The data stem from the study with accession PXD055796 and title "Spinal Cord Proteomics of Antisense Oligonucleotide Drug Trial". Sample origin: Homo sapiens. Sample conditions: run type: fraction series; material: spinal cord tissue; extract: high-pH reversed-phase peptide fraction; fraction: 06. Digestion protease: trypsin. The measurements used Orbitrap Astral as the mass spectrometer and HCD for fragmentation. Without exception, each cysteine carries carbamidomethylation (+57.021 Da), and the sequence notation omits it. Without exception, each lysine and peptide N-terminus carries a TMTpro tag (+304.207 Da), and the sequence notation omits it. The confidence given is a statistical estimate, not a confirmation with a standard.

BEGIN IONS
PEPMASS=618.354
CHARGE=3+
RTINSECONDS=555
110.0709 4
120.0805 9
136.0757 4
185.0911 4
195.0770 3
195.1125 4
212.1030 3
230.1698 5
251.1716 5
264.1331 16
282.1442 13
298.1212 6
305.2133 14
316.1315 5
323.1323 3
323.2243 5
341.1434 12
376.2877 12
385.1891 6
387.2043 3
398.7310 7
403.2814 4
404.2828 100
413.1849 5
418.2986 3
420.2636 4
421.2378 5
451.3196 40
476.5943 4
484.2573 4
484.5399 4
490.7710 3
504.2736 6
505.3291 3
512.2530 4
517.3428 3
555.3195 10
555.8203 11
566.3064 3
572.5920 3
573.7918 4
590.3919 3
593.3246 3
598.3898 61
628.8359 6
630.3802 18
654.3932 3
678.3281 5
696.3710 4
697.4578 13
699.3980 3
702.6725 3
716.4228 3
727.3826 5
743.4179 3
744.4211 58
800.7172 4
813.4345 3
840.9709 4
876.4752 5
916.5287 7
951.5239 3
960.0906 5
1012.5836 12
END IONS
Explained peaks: 120.0805 is immonium F, 185.0911 is internal-PS, 195.1125 is internal-PP, 212.1030 is internal-NP, 264.1331 is internal-PPS-H2O, 282.1442 is internal-PPS, 298.1212 is internal-PSM-H2O, 305.2133 is cleaved tag, 316.1315 is internal-PSM, 341.1434 is internal-PEN, 376.2877 is a1, 404.2828 is b1, 413.1849 is internal-PPSM, 451.3196 is y1, 512.2530 is internal-PPSMV, 555.3195 is y7^2+, 555.8203 is y7^2+ iso1, 598.3898 is y2, 630.3802 is b3, 697.4578 is y3, 716.4228 is a4, 744.4211 is b4, 1012.5836 is y6
Top hit: VPENPPSMVFK (confident)
Chemical formula: C73[13C]14H139N15[15N]4O22S; Calculated monoisotopic mass: 1852.0414 Da; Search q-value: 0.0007; From protein: Transgelin (TAGLN, Q01995); Location: 79-89; Precursor neutral mass: 1852.040 Da; Order taken from the database: P2-E3, P6-M8